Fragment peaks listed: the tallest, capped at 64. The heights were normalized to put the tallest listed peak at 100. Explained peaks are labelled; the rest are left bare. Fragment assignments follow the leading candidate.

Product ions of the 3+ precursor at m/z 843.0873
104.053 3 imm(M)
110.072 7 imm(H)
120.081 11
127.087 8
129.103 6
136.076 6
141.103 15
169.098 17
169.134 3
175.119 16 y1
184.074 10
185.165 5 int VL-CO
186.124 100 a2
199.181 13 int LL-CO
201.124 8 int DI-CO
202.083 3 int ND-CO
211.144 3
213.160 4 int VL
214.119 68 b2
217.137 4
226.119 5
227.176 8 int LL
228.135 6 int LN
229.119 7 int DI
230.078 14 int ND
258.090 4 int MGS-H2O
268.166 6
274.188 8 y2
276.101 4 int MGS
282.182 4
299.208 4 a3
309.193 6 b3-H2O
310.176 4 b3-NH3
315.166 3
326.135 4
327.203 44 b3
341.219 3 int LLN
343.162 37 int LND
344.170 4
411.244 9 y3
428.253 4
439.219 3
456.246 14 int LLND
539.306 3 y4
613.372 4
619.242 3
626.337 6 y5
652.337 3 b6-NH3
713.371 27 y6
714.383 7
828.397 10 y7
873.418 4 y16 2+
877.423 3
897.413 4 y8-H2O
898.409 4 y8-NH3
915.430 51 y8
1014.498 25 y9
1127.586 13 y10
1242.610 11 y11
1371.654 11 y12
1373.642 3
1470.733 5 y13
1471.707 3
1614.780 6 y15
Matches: {"NVLLNDIMGSVEDLVSDSSQHVR": "confident, 99%"}
Modified residues: none
Chemical formula: C105H175N31O39S
Calculated monoisotopic mass: 2526.2384 Da
Mass error: +0.7 ppm
Bond coverage: 17 of 22
Taxon: Neurospora crassa
Neutral mass: 2526.240 Da

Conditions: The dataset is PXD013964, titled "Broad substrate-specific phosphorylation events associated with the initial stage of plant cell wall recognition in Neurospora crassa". Species: Neurospora crassa. Conditions of this sample: strain: FGSC 2489; genotype: wild type; medium: Vogel's salts, pre-grown on 2% sucrose; treatment: D-galacturonic acid + L-rhamnose; dose: 1 mM each; time: 2 minute. Proteins were proteolysed with trypsin. Note that the instrument was Q Exactive.